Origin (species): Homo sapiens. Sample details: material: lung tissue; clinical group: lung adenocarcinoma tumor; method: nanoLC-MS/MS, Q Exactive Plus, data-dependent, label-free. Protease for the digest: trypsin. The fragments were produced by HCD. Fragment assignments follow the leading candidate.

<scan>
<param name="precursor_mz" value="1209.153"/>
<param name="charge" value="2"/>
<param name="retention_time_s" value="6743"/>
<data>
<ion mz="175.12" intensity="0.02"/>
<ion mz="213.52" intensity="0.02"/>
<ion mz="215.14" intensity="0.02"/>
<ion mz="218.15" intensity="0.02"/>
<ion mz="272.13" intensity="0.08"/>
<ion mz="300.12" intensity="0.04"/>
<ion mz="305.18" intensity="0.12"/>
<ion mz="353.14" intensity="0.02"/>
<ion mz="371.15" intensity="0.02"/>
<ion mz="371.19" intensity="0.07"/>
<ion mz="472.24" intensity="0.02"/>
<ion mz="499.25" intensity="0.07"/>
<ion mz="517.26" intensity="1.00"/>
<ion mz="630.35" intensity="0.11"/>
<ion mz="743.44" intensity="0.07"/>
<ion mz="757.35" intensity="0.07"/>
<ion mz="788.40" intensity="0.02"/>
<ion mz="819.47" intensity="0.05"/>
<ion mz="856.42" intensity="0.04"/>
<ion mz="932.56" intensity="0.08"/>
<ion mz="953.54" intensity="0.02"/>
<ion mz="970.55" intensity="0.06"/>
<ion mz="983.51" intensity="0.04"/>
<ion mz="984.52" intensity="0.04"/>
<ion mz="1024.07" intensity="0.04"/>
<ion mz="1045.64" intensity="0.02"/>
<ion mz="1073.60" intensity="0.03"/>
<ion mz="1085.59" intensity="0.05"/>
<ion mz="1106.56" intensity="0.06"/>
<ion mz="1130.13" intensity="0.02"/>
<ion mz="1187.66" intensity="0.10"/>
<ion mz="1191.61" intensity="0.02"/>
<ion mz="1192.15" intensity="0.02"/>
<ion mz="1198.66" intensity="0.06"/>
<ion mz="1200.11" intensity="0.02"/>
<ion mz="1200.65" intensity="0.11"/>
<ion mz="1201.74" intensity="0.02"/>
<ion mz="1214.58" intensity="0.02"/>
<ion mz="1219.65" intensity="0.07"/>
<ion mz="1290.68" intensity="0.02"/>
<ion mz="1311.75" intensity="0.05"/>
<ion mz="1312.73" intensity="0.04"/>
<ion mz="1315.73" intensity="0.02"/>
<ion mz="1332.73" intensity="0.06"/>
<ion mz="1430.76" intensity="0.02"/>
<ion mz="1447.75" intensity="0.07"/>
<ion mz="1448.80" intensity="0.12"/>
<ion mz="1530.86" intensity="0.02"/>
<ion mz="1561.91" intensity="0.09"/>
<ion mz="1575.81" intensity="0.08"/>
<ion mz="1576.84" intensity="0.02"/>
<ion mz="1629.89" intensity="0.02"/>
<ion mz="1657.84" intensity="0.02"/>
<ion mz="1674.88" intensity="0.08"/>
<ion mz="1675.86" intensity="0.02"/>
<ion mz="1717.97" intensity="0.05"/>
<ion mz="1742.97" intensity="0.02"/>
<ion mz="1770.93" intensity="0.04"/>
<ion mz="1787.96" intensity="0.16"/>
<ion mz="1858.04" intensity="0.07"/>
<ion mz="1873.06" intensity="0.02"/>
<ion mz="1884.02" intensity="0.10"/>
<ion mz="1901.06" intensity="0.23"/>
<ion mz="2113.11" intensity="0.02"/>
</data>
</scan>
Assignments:
218.15 → y2
305.18 → y3
517.26 → y5
630.35 → y6
743.44 → y7
970.55 → y9
1085.59 → y10
1198.66 → y11
1311.75 → y12
1448.80 → y13
1561.91 → y14
1717.97 → y16
1024.07 → y19(2+)
1073.60 → y20(2+)
1130.13 → y21(2+)
272.13 → b2
371.19 → b3
472.24 → b4
757.35 → b7
856.42 → b8
1106.56 → b10
1219.65 → b11
1332.73 → b12
1447.75 → b13
1575.81 → b14
788.40 → b14(2+)
1674.88 → b15
1787.96 → b16
1901.06 → b17
2113.11 → b19
499.25 → y5-H2O
953.54 → y9-NH3
1657.84 → b15-NH3
1770.93 → b16-NH3
1884.02 → b17-NH3
1873.06 → a17
1200.65 → prec-NH3(2+)
300.12 → PDS internal
Call: (carb)-DIVTNNGVIHLIDQVLIPDSAK (prob. 0.99)
Monoisotopic mass: 2416.2962 Da | Intensity explained: 81% | Cleavages seen: 18 of 21 | From protein: Periostin (POSTN, Q15063) | Precursor neutral mass: 2416.291 Da | Residues whose order the peaks leave open: P18-D19, A21-K22